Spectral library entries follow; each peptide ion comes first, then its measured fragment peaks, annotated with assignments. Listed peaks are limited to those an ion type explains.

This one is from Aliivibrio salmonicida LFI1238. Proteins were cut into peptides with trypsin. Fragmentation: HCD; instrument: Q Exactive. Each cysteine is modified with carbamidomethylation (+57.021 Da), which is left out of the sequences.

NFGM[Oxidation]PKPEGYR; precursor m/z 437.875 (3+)
102.055/35 "immonium E"
112.087/32 "immonium R-NH3"
120.081/958 "immonium F"
136.076/237 "immonium Y"
158.092/32 "y1-NH3"
175.119/266 "y1"
234.124/363 "a2"
245.092/41 "b2-NH3"
311.153/115 "y5 2+"
375.199/56 "y6 2+"
395.204/222 "y3"
423.727/183 "y7 2+"
465.244/65 "y8-CH4SO 2+"
493.756/127 "y9-CH4SO 2+"
497.245/40 "y8 2+"
524.248/32 "y4"
525.754/169 "y9 2+"
567.289/65 "y10-CH4SO 2+"
599.288/47 "y10 2+"
621.298/999 "y5"
846.446/226 "y7"
Est. probability: 0.99

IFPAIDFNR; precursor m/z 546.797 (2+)
86.097/999 "immonium L/I"
87.056/24 "immonium N"
88.040/15 "immonium D"
112.087/16 "immonium R-NH3"
120.081/511 "immonium F"
141.102/326 "int PA-CO"
157.133/50 "int AI-CO"
169.097/444 "int PA"
175.119/79 "y1"
185.128/34 "int AI"
217.133/16 "int FP-CO"
233.165/477 "a2"
245.128/16 "int FP"
261.160/86 "b2"
272.135/24 "y2-NH3"
282.181/41 "int PAI"
289.162/19 "y2"
332.673/12 "y5 2+"
397.208/45 "int PAID"
416.719/356 "y7 2+"
419.202/13 "y3-NH3"
436.230/170 "y3"
490.253/11 "y8 2+"
551.257/151 "y4"
664.341/239 "y5"
735.377/217 "y6"
815.405/13 "y7-NH3"
832.430/224 "y7"
Est. probability: 0.99